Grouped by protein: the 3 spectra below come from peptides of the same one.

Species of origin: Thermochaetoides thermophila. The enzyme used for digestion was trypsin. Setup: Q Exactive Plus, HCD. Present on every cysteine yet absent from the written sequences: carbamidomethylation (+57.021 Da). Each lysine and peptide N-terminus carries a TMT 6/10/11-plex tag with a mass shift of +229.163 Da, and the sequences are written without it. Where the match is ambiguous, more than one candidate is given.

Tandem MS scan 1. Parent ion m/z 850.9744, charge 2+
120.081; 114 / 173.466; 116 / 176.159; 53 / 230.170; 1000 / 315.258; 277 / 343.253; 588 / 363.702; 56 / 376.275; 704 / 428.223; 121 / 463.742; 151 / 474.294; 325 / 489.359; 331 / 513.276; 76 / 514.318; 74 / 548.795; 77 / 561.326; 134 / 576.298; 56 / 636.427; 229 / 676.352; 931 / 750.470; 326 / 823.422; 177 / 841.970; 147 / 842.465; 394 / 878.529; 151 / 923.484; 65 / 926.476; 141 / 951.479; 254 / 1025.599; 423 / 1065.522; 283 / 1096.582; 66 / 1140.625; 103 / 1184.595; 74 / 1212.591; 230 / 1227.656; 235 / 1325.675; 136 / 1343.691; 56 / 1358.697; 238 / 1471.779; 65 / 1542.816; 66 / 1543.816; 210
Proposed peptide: LMSDFQNFLK
Conf.: almost certain
Fragment matches: 120.081 F immonium, 230.170 intact tag, 315.258 a1, 343.253 b1, 376.275 y1, 474.294 b2, 489.359 y2, 561.326 b3, 636.427 y3, 676.352 b4, 750.470 y4, 823.422 b5, 841.970 p-H2O++, 842.465 p-NH3++, 878.529 y5, 923.484 a6, 951.479 b6, 1025.599 y6, 1065.522 b7, 1140.625 y7, 1184.595 a8, 1212.591 b8, 1227.656 y8, 1325.675 b9, 1358.697 y9

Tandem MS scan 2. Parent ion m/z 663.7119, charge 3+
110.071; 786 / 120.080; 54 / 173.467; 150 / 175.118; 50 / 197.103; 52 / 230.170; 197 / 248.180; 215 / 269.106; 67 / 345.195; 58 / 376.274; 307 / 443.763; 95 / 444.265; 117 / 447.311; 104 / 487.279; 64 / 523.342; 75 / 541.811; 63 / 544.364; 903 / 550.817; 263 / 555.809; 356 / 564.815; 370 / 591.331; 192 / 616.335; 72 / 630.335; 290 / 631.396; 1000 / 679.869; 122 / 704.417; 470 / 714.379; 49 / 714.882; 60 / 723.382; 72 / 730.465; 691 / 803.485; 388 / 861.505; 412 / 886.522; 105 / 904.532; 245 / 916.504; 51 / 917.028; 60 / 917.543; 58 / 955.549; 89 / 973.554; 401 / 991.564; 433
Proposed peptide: DVFLVTSHMVSPAK
Conf.: almost certain
Fragment matches: 110.071 H immonium, 120.080 F immonium, 230.170 intact tag, 269.106 int HM, 345.195 b1, 376.274 y1, 444.265 b2, 447.311 y2, 544.364 y3, 555.809 b8-H2O++, 564.815 b8++, 591.331 b3, 630.335 b9++, 631.396 y4, 679.869 b10++, 704.417 b4, 714.379 b11-H2O++, 714.882 b11-H2O++ isotope, 723.382 b11++, 730.465 y5, 803.485 b5, 861.505 y6, 886.522 b6-H2O, 904.532 b6, 973.554 b7-H2O, 991.564 b7

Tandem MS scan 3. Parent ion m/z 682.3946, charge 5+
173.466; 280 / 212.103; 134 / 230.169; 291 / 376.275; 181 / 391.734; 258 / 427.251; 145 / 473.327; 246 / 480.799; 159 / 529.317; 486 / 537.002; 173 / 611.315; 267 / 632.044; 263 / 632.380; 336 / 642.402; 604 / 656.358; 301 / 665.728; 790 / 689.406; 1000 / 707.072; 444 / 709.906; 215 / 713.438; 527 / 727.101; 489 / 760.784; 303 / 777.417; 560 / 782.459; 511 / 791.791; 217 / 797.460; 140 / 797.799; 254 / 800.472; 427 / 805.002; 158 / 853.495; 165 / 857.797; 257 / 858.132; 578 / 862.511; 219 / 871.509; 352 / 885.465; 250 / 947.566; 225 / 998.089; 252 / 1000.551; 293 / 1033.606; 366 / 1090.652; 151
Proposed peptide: LADLASAEQTLATGLDEEYKKPK
Conf.: almost certain
Fragment matches: 230.169 intact tag, 376.275 y1, 473.327 y2, 529.317 b3, 537.002 y7+++, 632.044 y10+++, 632.380 y10+++ isotope, 642.402 b4, 665.728 y11+++, 689.406 y12+++, 713.438 b5, 727.101 y13+++, 760.784 y14+++, 782.459 b6-H2O, 800.472 b6, 805.002 y7++, 853.495 b7-H2O, 862.511 y8++, 871.509 b7, 947.566 y10++, 998.089 y11++, 1000.551 b8, 1033.606 y12++

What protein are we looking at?
2,5-diamino-6-ribosylamino-4(3H)-pyrimidinone 5'-phosphate reductase (CTHT_0033310, G0S5K8, Chaetomium thermophilum).

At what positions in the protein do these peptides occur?
LMSDFQNFLK (704-713), LADLASAEQTLATGLDEEYKKPK (767-789), DVFLVTSHMVSPAK (983-996).

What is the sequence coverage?
47 of its 1122 residues (4%).